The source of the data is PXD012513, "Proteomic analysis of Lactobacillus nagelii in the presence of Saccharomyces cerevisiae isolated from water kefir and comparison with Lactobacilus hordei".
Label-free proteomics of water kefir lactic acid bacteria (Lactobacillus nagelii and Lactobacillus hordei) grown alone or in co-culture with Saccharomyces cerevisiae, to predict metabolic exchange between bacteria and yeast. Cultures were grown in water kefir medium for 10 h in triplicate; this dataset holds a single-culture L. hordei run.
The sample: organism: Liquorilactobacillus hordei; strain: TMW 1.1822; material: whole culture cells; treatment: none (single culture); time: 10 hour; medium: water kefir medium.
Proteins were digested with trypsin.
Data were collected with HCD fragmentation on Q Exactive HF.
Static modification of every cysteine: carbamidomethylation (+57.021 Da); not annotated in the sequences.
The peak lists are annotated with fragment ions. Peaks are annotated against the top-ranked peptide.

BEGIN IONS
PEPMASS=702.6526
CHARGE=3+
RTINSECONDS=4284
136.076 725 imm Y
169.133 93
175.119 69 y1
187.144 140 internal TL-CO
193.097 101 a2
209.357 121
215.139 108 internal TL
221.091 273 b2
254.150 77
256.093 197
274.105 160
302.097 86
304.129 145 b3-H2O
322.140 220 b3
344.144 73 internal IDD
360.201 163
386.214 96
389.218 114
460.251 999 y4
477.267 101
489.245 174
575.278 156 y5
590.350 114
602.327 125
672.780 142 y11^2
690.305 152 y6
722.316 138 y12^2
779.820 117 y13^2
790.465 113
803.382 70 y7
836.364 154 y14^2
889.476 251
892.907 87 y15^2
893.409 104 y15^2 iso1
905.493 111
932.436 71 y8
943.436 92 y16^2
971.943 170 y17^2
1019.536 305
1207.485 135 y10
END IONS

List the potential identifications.
YGTLIDVHCDEIDDPSTR
Conf.: secure
Alternatives: -
Further peaks fit a co-eluting peptide: DTGLNDSILTGTAK, 2+, precursor 703.36. Ions: 274.105: b3, 477.267: y5, 590.350: y6, 790.465: y8, 905.493: y9, 1019.536: y10